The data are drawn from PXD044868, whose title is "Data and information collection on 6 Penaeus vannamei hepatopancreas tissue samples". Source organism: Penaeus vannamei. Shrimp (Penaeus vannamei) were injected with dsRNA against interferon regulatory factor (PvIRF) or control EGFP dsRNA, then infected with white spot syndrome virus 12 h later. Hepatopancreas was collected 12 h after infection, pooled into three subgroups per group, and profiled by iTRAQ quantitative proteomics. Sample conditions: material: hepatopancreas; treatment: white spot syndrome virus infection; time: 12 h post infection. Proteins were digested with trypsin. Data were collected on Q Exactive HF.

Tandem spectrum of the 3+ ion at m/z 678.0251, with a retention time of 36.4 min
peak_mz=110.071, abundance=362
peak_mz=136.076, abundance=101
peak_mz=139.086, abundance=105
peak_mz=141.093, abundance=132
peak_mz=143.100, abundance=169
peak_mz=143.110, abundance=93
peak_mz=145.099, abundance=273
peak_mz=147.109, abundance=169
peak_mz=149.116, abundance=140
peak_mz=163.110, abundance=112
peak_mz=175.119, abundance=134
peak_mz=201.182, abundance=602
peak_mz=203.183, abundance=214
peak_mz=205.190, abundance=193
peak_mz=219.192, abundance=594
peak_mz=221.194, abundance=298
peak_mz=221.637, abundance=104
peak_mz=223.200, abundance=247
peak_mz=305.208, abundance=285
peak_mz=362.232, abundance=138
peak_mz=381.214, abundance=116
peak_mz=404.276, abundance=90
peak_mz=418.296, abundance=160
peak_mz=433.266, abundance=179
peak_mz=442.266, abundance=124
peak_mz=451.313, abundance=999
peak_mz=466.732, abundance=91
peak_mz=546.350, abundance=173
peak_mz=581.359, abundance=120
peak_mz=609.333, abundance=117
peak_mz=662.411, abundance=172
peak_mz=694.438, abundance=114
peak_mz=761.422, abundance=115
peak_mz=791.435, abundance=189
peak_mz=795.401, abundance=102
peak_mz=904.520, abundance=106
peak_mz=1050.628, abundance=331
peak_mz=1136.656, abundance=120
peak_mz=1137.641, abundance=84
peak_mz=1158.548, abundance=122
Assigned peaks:
175.119  y(1)
609.333  y(5)
795.401  y(7)
466.732  y(8)^2
1158.548  y(10)
442.266  b(1)
221.637  b(1)^2
761.422  b(4)
381.214  b(4)^2
110.071  immonium H
136.076  immonium Y
Rank 1: (+304.21)-HVYGIPEHADSFSLR
Confidence: near certain
Modifications: an iTRAQ 8-plex tag on the N-terminus | Chemical formula: C85[13C]7H138N25[15N]O26 | Monoisotopic mass: 2031.0481 Da | Precursor mass error: +2.7 ppm | Intensity explained: 18% | Bonds covered: 7 of 14 | Residues the ladder does not order: V2-G4, P6-E7, A9-D10, S11-L14